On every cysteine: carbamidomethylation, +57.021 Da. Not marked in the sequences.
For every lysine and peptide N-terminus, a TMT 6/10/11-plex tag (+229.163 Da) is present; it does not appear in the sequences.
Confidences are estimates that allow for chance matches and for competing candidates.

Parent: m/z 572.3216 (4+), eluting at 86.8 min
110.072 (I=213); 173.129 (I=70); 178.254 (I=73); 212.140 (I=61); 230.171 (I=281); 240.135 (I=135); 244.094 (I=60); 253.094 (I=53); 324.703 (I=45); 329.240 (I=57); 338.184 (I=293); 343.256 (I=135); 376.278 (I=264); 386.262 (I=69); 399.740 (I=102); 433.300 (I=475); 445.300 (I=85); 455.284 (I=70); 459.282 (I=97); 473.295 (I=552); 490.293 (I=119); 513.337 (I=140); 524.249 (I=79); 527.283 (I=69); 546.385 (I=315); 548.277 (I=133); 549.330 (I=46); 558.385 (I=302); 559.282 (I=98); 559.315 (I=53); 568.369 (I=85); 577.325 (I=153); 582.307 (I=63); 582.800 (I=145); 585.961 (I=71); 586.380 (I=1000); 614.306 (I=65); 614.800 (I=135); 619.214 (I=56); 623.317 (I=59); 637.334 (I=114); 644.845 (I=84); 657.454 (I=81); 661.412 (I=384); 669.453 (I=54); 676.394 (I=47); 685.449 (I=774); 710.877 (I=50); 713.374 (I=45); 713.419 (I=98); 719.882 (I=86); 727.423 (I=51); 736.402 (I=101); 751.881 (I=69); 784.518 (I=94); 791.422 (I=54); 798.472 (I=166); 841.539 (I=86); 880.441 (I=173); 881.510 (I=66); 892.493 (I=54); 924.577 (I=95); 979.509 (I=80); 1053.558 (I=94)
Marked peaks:
- y1, 376.278
- y2, 433.300
- y3, 546.385
- y4, 661.412
- y5, 798.472
- y5++, 399.740
- y8++, 559.282
- y9++, 623.317
- y12++, 751.881
- b1, 329.240
- b2, 386.262
- b3, 473.295
- b4, 586.380
- b5, 685.449
- b6, 784.518
- b7, 841.539
- y6-CH4SO, 881.510
- y8-CH4SO, 1053.558
- y8-CH4SO++, 527.283
- y9-H2O++, 614.306
- y9-NH3++, 614.800
- y12-CH4SO++, 719.882
- b3-H2O, 455.284
- b4-H2O, 568.369
- b8-H2O, 924.577
- a3, 445.300
- a4, 558.385
- a5, 657.454
- int(HD), 253.094
- H immonium, 110.072
- intact tag, 230.171
Interpretation: VGSIVVGTVQGDM[Oxidation]HDIGK (prob. 99%)
PTMs: oxidation on M13
Formula: C93[13C]8H170N24[15N]2O31S
Share of listed intensity explained: 68%
Bond coverage: 14 of 17
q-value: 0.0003
Protein's organism: Desulfitobacterium hafniense
Observed mass: 2285.257 Da
Order not fixed by the main ion series: T8-V9, G11-M13

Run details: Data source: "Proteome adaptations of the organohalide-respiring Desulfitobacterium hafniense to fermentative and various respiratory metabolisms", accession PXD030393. In terms of species, the sample is from Desulfitobacterium hafniense DCB-2. Conditions of this sample: strain: DCB-2; material: cells; extract: OFF-Gel peptide fraction; fraction: 05. The digesting enzyme was trypsin. MS/MS on Orbitrap Fusion Lumos, fragmentation by HCD.